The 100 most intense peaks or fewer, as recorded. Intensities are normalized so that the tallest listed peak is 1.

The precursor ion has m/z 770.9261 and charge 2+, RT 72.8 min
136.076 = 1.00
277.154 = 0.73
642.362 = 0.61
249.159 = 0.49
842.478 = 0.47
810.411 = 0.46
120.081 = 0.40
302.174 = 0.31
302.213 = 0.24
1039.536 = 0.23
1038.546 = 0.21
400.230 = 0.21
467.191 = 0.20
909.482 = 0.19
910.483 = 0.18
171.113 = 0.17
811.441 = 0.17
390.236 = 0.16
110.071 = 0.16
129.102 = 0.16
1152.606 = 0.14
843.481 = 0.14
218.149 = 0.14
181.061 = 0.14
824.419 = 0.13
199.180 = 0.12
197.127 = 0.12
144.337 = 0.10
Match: LYLLEVNANPAAPR (90%)
Modifications: none
Precursor error: -2.1 ppm
Explained intensity: 44%
Cleavages seen: 5 of 13
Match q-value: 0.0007
Matched peaks:
- imm Y, 136.076
- a2, 249.159
- b2, 277.154
- b3, 390.236
- y8, 810.411
- y9, 909.482
- y9 iso1, 910.483
- y10, 1038.546

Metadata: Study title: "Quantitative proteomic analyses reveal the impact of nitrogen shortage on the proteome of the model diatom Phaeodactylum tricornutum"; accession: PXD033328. The sample originates from Phaeodactylum tricornutum. Protein cleavage by trypsin. Fragmentation by HCD; spectra measured on Q Exactive HF.